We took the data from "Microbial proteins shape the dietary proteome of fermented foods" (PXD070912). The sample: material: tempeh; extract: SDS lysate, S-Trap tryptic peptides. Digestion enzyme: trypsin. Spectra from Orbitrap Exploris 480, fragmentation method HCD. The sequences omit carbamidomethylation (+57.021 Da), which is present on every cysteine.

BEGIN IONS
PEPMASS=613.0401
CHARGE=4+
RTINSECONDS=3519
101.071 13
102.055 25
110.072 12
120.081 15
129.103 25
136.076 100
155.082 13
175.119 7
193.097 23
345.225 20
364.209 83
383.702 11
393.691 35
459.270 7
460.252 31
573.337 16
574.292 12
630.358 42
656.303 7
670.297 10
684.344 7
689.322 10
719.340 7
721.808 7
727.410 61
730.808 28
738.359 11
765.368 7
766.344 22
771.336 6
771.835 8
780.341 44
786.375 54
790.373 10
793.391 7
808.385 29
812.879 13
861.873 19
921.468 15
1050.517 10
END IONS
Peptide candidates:
1) GYDGDTNKQHDATGVYPGIDIGR - high
Mods: none | Elemental formula: C104H157N31O38 | Calculated mass: 2448.1306 Da | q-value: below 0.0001 | Precursor neutral mass: 2448.131 Da | Residues whose order the peaks leave open: G1-G14, I21-G22
What each peak is:
| m/z | ion |
|---|---|
| 101.071 | immonium Q |
| 110.072 | immonium H |
| 136.076 | immonium Y |
| 155.082 | internal PG |
| 175.119 | y_1 |
| 193.097 | a_2 |
| 345.225 | y_3 |
| 364.209 | y_7 2+ |
| 460.252 | y_4 |
| 573.337 | y_5 |
| 630.358 | y_6 |
| 721.808 | b_14-H2O 2+ |
| 727.410 | y_7 |
| 730.808 | b_14 2+ |
| 771.336 | b_15-H2O 2+ |
| 771.835 | b_15-NH3 2+ |
| 780.341 | b_15 2+ |
| 861.873 | b_16 2+ |
Probable co-eluting peptide: EVIHDVDIQPDDAAAAR [z=3] - y_5 459.270, y_6 574.292, y_7 689.322, y_8 786.375, b_7 808.385, b_8 921.468